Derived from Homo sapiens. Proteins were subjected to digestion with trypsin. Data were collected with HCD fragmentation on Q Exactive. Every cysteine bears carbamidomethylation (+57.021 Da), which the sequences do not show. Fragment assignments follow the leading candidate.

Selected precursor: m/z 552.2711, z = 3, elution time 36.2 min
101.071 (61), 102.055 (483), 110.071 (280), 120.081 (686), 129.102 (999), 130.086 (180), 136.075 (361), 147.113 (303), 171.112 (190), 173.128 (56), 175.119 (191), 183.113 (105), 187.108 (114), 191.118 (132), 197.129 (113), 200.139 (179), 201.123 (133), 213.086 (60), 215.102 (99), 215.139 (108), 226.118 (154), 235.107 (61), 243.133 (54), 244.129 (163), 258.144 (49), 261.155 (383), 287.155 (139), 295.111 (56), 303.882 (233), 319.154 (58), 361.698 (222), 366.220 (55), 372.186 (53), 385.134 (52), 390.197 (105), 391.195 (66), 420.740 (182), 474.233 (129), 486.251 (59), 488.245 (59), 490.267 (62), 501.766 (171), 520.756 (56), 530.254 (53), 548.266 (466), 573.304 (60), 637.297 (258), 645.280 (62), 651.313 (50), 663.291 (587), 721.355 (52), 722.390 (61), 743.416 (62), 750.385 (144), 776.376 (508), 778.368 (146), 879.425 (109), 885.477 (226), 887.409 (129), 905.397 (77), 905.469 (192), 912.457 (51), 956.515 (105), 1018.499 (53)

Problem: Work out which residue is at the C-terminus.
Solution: Lysine [K].

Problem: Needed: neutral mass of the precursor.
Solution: 1653.791 Da, i.e. (m/z − 1.00728) × 3.

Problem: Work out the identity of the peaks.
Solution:
147.113 y1 +K
261.155 y2 +N
390.197 y3 +E
548.266 y5 +GT
663.291 y6 +D
776.376 y7 +L
1018.499 y9 +IE
778.368 y13^2+
215.102 b2 +VD
490.267 b4 +KF
637.297 b5 +M[+15.9949]
319.154 b5^2+
750.385 b6 +I
879.425 b7 +E
129.102 y1-H2O
130.086 y1-NH3
244.129 y2-NH3
372.186 y3-H2O
530.254 y5-H2O
645.280 y6-H2O
887.409 y8-H2O
573.304 b5-CH4SO
488.245 b8-NH3^2+
187.108 a2
722.390 a6
215.139 internal IE-CO
243.133 internal IE
295.111 internal FM[+15.9949]
391.195 internal DKF
102.055 imm. E
120.081 imm. F

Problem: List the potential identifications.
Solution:
- VDKFM[+15.9949]IELDGTENK: high